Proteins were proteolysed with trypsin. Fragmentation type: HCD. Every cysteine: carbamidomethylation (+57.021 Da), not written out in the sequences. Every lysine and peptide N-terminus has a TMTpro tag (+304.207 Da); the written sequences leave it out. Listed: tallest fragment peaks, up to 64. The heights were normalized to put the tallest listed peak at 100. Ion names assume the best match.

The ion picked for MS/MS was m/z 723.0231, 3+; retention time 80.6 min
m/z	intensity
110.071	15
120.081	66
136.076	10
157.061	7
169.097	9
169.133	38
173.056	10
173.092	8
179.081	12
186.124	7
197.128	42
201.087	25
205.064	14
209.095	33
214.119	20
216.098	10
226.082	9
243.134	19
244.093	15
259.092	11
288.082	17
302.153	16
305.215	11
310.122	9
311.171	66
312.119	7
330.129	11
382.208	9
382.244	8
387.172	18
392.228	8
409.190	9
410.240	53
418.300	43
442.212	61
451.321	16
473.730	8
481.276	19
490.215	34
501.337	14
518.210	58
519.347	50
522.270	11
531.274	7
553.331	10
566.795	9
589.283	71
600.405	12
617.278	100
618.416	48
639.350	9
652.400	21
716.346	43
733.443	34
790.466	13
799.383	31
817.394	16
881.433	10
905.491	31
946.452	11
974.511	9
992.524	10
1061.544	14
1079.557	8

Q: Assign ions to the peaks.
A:
y7: 817.394
b1: 418.300
b2: 519.347
b3: 618.416
b4: 733.443
b5: 790.466
b6: 905.491
b7: 992.524
b8: 1079.557
y2-H2O: 243.134
y7-H2O: 799.383
b2-H2O: 501.337
b3-H2O: 600.405
b7-H2O: 974.511
b8-H2O: 1061.544
int N[Deamidated]GD: 288.082
int EAE-H2O: 312.119
int EAE: 330.129
cleaved tag: 305.215

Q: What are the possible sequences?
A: ITVN[Deamidated]GDSSAEAEELANEI (0.99)

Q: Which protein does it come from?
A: N-alpha-acetyltransferase 15, NatA auxiliary subunit (NAA15, Q9BXJ9), residues 849 to 866.

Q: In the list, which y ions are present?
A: y7.